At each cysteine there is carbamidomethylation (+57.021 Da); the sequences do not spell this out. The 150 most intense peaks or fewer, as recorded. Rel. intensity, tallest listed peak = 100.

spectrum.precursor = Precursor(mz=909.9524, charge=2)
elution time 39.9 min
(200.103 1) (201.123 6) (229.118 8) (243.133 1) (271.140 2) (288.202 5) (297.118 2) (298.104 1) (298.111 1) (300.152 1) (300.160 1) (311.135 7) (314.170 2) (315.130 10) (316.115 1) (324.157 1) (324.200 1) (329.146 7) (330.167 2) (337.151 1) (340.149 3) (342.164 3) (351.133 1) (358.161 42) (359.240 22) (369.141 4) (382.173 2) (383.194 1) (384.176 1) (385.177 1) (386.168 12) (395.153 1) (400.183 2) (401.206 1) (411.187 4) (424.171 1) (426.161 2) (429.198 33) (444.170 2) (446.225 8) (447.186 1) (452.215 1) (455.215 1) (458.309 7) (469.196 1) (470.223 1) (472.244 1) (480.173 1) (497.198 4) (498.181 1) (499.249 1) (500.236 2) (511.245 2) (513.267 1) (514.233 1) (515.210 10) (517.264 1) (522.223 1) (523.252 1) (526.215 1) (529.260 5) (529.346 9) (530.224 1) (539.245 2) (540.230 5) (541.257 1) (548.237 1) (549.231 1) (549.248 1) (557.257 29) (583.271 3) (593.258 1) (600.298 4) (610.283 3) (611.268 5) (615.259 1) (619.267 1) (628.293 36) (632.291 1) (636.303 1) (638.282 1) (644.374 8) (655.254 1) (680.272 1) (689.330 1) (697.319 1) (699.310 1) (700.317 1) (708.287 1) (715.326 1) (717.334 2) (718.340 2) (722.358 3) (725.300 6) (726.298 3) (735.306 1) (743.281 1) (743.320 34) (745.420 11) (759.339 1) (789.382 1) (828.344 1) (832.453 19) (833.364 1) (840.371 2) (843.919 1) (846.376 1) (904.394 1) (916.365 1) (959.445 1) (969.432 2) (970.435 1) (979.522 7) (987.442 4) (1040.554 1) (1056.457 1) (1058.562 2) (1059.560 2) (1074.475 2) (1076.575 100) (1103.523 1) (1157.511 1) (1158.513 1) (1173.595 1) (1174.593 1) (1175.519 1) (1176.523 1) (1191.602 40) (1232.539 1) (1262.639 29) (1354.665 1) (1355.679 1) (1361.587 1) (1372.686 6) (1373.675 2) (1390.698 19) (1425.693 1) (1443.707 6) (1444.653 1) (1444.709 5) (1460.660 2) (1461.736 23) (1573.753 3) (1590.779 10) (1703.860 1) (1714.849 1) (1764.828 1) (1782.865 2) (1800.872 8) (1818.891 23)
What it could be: {"DLEAQADPFSTDAVALR": "firm, 99%"}
Molecular formula: C78H123N21O29
Precursor mass error: +5.9 ppm
Protein match: Cytochrome cbb3 oxidase, cytochrome c subunit ccoO (ccoO, A0A0H3C6N3)
Protein positions: 181-197
Taxon: Caulobacter vibrioides
Neutral mass: 1817.890 Da
Residues the ladder does not order: L16-R17
Peaks accounted for: 200.103 = int(AQ), 201.123 = a2, 229.118 = b2, 243.133 = int(LE), 271.140 = int(AQA), 288.202 = y2, 311.135 = int(EAQ-H2O), 314.170 = int(LEA), 315.130 = int(QAD), 329.146 = int(EAQ), 330.167 = a3, 340.149 = b3-H2O, 358.161 = b3, 359.240 = y3, 386.168 = int(AQAD), 400.183 = int(EAQA), 401.206 = a4, 411.187 = b4-H2O, 429.198 = b4, 447.186 = int(DPFS), 458.309 = y4, 529.260 = a5, 529.346 = y5, 539.245 = b5-H2O, 540.230 = b5-NH3, 548.237 = int(PFSTD), 557.257 = b5, 600.298 = a6, 610.283 = b6-H2O, 611.268 = b6-NH3, 628.293 = b6, 644.374 = y6, 715.326 = a7, 722.358 = y14-H2O^2, 743.320 = b7, 745.420 = y7, 832.453 = y8, 840.371 = b8, 843.919 = y16-NH3^2, 959.445 = a9, 969.432 = b9-H2O, 970.435 = b9-H2O isotope, 979.522 = y9, 987.442 = b9, 1056.457 = b10-H2O, 1058.562 = y10-H2O, 1059.560 = y10-H2O isotope, 1074.475 = b10, 1076.575 = y10, 1157.511 = b11-H2O, 1158.513 = b11-H2O isotope, 1173.595 = y11-H2O, 1174.593 = y11-H2O isotope, 1175.519 = b11, 1176.523 = b11 isotope, 1191.602 = y11, 1262.639 = y12, 1361.587 = b13, 1372.686 = y13-H2O, 1390.698 = y13, 1460.660 = b14, 1461.736 = y14, 1573.753 = y15-NH3, 1590.779 = y15, 1703.860 = y16, 1818.891 = parent

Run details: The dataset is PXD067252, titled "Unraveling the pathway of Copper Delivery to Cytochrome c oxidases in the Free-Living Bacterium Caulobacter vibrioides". Organism of origin: Caulobacter vibrioides NA1000. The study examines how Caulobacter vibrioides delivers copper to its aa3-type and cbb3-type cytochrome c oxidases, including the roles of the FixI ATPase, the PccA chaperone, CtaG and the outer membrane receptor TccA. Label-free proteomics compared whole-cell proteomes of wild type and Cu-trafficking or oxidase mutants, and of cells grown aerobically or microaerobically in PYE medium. Experimental condition: strain: NA1000; material: whole cells. Peptides were produced with trypsin as the protease. Analysis was carried out on timsTOF Pro.